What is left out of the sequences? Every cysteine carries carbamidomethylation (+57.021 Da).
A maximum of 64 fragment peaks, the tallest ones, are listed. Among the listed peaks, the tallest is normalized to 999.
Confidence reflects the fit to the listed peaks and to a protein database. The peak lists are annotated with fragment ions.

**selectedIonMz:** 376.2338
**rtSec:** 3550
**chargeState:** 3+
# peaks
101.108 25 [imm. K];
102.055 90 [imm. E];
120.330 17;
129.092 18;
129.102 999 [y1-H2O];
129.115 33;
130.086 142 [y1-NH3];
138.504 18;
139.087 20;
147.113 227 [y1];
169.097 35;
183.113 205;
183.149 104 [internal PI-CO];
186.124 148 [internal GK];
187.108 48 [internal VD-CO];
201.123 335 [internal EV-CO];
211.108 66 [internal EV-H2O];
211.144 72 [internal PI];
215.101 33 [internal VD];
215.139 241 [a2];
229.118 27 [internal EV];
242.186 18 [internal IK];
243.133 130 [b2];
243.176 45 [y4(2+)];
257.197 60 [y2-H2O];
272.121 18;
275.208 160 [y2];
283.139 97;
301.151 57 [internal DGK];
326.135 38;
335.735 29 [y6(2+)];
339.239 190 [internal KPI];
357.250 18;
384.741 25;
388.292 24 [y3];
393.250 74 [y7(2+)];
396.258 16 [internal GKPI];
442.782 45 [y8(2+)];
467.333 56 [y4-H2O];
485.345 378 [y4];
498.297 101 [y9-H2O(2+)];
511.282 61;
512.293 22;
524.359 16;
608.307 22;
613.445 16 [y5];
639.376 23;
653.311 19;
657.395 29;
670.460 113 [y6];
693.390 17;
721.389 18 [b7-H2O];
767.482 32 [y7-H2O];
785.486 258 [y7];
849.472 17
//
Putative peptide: IEVDGKPIKK, confident
Chemical formula: C51H91N13O15 | Calculated mass: 1125.6758 Da | Explained intensity: 85% | Bond coverage: 8 of 9 | Neutral mass: 1125.680 Da

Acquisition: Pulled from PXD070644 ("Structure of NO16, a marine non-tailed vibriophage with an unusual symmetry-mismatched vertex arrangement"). Organisms in this study: Vibrio anguillarum and Elsinorevirus NO16. Sample details: strain: NO16; material: purified virions; extract: S-Trap trypsin digestion; genome: MH730557. Digestion was done with trypsin. The fragmentation method was HCD, and the measurements were made on Orbitrap Exploris 240.